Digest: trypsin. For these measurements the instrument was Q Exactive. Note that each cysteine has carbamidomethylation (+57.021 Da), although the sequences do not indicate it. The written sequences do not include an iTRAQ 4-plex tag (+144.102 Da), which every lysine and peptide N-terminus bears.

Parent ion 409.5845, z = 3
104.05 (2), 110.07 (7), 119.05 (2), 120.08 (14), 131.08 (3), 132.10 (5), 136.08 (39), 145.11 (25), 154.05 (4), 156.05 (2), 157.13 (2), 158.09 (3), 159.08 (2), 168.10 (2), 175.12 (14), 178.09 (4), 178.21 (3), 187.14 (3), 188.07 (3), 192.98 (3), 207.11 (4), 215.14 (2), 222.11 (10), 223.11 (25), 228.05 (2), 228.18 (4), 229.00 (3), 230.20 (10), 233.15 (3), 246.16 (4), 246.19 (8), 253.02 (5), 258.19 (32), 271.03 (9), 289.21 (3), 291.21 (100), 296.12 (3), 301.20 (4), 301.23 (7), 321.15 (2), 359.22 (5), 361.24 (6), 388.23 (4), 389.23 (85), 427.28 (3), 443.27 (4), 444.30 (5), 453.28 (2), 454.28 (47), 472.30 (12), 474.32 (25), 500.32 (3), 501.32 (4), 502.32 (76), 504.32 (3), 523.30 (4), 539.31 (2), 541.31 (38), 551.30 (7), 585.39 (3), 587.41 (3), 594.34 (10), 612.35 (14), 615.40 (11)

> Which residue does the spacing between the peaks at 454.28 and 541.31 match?
A residue mass of 87.03, that of serine (S), matches the observed gap of 87.03.

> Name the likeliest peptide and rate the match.
  LMILASYK | 99%

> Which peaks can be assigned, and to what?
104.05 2 imm M
110.07 7 unknown
119.05 2 unknown
120.08 14 unknown
131.08 3 int(AS-CO)
132.10 5 unknown
136.08 39 imm Y
145.11 25 whole tag
154.05 4 unknown
156.05 2 unknown
157.13 2 unknown
158.09 3 unknown
159.08 2 int(AS)
168.10 2 unknown
175.12 14 unknown
178.09 4 unknown
178.21 3 unknown
187.14 3 unknown
188.07 3 unknown
192.98 3 unknown
207.11 4 unknown
215.14 2 unknown
222.11 10 unknown
223.11 25 unknown
228.05 2 unknown
228.18 4 unknown
229.00 3 unknown
230.20 10 a1+
233.15 3 unknown
246.16 4 unknown
246.19 8 unknown
253.02 5 unknown
258.19 32 b1+
271.03 9 unknown
289.21 3 unknown
291.21 100 y1+
296.12 3 unknown
301.20 4 unknown
301.23 7 unknown
321.15 2 unknown
359.22 5 unknown
361.24 6 a2+
388.23 4 unknown
389.23 85 b2+
427.28 3 unknown
443.27 4 unknown
444.30 5 unknown
453.28 2 unknown
454.28 47 y2+
472.30 12 unknown
474.32 25 a3+
500.32 3 unknown
501.32 4 unknown
502.32 76 b3+
504.32 3 unknown
523.30 4 y3-H2O+
539.31 2 unknown
541.31 38 y3+
551.30 7 unknown
585.39 3 unknown
587.41 3 a4+
594.34 10 y4-H2O+
612.35 14 y4+
615.40 11 b4+

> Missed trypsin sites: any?
Count: 0.